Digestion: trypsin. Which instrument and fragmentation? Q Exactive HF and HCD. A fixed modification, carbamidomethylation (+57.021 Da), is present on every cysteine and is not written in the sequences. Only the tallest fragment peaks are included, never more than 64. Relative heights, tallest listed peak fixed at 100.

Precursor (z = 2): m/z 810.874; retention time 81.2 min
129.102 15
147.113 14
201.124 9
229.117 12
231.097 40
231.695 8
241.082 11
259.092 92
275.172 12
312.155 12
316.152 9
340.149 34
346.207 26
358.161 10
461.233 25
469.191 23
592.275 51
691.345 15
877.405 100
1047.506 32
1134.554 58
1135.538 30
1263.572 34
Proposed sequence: EEVESGLGEVMDAQK
Conf.: very high, 99%
Modified residues: none | Elemental formula: C66H109N17O28S | Intensity explained: 93% | Bond coverage: 11 of 14 | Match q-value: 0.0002 | Observed mass: 1619.733 Da
Ion assignments: y1 147.113, y2 275.172, y3 346.207, y4 461.233, y5 592.275, y6 691.345, y8 877.405, y10 1047.506, y11 1134.554, y12 1263.572, b2 259.092, b3 358.161, y1-H2O 129.102, b2-H2O 241.082, b3-H2O 340.149, b4-H2O 469.191, a2 231.097, EV-CO internal 201.124, EV internal 229.117, VES internal 316.152